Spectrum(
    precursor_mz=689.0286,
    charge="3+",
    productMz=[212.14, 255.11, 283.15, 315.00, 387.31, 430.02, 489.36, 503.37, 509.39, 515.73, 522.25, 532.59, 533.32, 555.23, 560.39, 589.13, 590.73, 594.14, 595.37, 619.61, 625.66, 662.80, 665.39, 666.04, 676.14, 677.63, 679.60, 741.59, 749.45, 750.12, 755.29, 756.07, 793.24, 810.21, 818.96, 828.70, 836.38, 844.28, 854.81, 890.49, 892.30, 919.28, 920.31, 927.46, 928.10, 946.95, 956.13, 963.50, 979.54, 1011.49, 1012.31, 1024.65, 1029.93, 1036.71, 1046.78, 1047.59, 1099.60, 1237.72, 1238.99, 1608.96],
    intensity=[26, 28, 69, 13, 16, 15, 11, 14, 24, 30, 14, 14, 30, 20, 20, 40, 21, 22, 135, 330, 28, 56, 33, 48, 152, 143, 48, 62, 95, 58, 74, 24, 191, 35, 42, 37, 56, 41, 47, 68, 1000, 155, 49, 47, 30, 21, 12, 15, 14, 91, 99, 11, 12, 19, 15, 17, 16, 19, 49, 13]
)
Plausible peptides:
  [Delta:H(2)C(2)]-QGAPTSFLPPEASQLKPDR	85%
PTMs: an acetaldehyde adduct on the N-terminus
Calculated mass: 2064.0640 Da
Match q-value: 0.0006
Protein: Heterogeneous nuclear ribonucleoprotein U-like protein 1 (HNRNPUL1, Q9BUJ2)
Protein positions: 147-165
Residues the ladder does not order: Q1-G2, P4-T5, P9-R19
Peak annotations: b2 (212.14), a3 (255.11), b3 (283.15), y16^3+ (595.37), y11^2+ (619.61), y12^2+ (676.14), y13^2+ (749.45), y14^2+ (793.24), y16^2+ (892.30), y17^2+ (927.46), y18-18^2+ (946.95), y11 (1237.72)

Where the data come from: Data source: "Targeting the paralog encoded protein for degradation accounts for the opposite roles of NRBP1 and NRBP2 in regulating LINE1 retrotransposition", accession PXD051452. Taxonomy: Homo sapiens. Sample details: strain: MCF-7; material: cells; extract: immunoprecipitate, in-gel trypsin digest. The peptides result from digestion with trypsin. Fragment m/z values are accurate only to about 0.5.